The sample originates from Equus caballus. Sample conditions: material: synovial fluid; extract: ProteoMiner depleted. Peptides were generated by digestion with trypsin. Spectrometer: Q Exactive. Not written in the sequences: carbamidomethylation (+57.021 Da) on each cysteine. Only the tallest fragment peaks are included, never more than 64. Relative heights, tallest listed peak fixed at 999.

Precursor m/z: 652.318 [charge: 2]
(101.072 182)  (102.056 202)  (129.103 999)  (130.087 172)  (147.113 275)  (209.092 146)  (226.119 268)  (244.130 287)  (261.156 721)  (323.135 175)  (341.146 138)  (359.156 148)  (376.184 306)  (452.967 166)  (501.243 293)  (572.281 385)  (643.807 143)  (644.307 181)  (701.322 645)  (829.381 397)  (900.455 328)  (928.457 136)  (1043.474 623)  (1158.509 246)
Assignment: RESGAAEQVDNK
Assignment confidence: 0.99
PTMs: none | Elemental formula: C51H86N18O22 | Calculated mass: 1302.6164 Da | Matched intensity: 85% | Backbone bonds with an ion: 7 of 11 | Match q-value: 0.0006 | Protein's organism: Equus caballus | Measured neutral mass: 1302.621 Da | Residues the ladder does not order: R1-A5
Interpreted peaks:
101.07 → imm. Q
102.06 → imm. E
129.10 → y_1-H2O
130.09 → y_1-NH3
147.11 → y_1
244.13 → y_2-NH3
261.16 → y_2
359.16 → y_3-NH3
376.18 → y_3
501.24 → b_5
572.28 → b_6
643.81 → precursor-NH3++
644.31 → precursor-NH3++ 13C
701.32 → b_7
829.38 → b_8
900.46 → a_9
928.46 → b_9
1043.47 → b_10